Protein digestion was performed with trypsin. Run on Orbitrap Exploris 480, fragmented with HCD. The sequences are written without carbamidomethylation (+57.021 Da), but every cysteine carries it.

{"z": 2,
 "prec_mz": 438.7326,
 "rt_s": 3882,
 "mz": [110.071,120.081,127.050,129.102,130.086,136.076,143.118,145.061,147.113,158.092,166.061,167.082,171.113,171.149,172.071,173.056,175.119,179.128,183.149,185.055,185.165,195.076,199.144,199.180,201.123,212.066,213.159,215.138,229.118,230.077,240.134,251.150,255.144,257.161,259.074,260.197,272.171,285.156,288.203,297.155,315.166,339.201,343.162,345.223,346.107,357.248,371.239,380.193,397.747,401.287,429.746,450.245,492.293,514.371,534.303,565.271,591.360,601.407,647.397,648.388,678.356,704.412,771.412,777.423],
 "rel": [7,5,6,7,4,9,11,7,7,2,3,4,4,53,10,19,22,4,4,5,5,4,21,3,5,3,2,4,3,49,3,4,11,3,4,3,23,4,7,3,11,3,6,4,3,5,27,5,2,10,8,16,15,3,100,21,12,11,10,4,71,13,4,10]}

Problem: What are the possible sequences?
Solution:
1. DGGLYVPR: secure, 99%

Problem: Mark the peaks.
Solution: imm(Y) (136.08), internal GL-28 (143.12), a2 (145.06), y1-17 (158.09), internal GL (171.11), b2 (173.06), y1 (175.12), b3-18 (212.07), b3 (230.08), y2-17 (255.14), y2 (272.17), a4 (315.17), b4 (343.16), y3 (371.24), y4 (534.30), y6 (704.41)